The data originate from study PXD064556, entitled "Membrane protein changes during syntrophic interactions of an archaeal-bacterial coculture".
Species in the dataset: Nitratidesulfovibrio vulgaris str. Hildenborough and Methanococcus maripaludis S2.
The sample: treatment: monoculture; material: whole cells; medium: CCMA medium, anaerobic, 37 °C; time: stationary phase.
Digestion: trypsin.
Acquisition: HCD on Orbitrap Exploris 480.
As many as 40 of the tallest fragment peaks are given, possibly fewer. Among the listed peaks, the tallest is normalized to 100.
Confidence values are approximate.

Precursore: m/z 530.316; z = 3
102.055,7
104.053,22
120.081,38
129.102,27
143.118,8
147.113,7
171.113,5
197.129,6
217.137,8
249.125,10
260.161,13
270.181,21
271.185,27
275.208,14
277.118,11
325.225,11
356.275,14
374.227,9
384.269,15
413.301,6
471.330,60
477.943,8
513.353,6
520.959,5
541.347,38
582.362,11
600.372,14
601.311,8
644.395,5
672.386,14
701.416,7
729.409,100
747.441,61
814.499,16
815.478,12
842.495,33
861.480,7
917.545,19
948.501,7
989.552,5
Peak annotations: y1 (147.113) | y2 (275.208) | y4 (471.330) | y5 (600.372) | y6 (747.441) | y6^2 (374.227) | y8 (917.545) | b5 (541.347) | b6 (672.386) | b7 (729.409) | b8 (842.495) | y1-H2O (129.102) | y5-H2O (582.362) | b2-NH3^2 (120.081) | a5 (513.353) | a6 (644.395) | a7 (701.416) | a8 (814.499) | int GI-CO (143.118) | int GI (171.113) | int PV (197.129) | int FE-CO (249.125) | int FE (277.118) | int PVK (325.225) | imm(E) (102.055) | imm(M) (104.053)
Leading candidate: VRLTAMGIFEPVKK (0.99)
Share of listed intensity explained: 78%; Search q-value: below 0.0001; Observed mass: 1587.926 Da